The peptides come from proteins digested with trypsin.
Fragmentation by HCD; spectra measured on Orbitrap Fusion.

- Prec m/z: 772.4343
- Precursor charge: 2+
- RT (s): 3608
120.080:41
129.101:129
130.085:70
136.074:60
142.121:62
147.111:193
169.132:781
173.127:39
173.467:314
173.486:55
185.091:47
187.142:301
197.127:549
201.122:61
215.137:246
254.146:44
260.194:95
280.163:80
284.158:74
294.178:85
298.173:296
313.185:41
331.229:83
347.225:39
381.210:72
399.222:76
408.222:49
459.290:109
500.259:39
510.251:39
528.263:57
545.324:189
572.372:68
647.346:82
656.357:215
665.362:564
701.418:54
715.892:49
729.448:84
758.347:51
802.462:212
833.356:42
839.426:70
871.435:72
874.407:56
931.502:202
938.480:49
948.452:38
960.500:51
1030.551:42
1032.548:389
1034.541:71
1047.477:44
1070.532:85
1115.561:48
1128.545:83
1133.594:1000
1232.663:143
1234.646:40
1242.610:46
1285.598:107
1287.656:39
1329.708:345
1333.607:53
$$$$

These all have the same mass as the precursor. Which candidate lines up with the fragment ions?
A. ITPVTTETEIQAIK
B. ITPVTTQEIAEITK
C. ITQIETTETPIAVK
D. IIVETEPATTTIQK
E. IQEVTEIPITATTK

The answer is A. Matched fragment ions of the b and y series: 15 for A, 9 for B, 5 for C, 2 for D and 2 for E.

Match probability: 99%
Annotated peaks: y1-18 at 129.101, y1-17 at 130.085, y1 at 147.111, int. VT-28 at 173.127, a2 at 187.142, b2-18 at 197.127, int. VT at 201.122, b2 at 215.137, y2 at 260.194, int. TPV-18 at 280.163, b3-18 at 294.178, int. TPV at 298.173, int. IQA at 313.185, y3 at 331.229, int. TPVT at 399.222, y4 at 459.290, int. PVTTE at 528.263, y5 at 572.372, y12-18^2 at 656.357, y12^2 at 665.362, y6 at 701.418, y13^2 at 715.892, y7 at 802.462, y8 at 931.502, y9 at 1032.548, y10 at 1133.594, y11 at 1232.663, y12 at 1329.708